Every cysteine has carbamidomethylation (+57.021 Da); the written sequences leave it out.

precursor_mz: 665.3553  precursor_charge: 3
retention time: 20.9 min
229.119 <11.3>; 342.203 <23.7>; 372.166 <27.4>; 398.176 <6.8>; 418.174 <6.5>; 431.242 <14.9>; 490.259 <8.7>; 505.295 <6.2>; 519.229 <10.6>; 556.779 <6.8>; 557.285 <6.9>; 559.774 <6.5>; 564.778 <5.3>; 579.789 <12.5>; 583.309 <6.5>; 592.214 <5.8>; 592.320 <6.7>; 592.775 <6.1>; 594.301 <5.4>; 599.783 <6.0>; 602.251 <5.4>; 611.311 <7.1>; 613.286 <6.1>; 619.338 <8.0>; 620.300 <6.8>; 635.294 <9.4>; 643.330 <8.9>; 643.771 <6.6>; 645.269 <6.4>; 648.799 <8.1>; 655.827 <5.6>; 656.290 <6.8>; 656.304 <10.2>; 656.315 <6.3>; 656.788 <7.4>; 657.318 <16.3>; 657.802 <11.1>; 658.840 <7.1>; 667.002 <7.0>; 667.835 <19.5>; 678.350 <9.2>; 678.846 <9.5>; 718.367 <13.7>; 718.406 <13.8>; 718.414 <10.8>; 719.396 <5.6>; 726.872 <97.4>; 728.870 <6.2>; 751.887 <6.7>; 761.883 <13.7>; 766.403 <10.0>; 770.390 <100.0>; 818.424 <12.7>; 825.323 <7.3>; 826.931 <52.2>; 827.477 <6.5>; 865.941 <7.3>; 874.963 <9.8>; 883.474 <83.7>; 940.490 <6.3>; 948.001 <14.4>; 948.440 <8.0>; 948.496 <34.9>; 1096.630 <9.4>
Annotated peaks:
505.295: y(4)
619.338: y(5) +N
718.406: y(6) +V
678.350: y(12) 2+
726.872: y(13) 2+ +P
770.390: y(14) 2+ +S
826.931: y(15) 2+ +L
883.474: y(16) 2+ +I
948.001: y(17) 2+ +E
229.119: b(2) +VE
342.203: b(3) +I
718.367: y(13)-NH3 2+
761.883: y(14)-NH3 2+
818.424: y(15)-NH3 2+
874.963: y(16)-NH3 2+
678.846: y(12) 2+ iso1
Interpretation: VEILSPANHSVEVNTEKK (firm, 99%)
PTMs: none; Chemical formula: C86H144N24O30; Monoisotopic mass: 1993.0480 Da; Error: -2.0 ppm; Cleavages seen: 9 of 17; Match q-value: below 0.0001; Order not shown by the fragments: A7-E12, T15-K18

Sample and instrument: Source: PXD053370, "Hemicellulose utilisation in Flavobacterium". The sample was taken from Flavobacterium sp. F52. The peptides result from digestion with trypsin. Acquisition instrument: Orbitrap Fusion.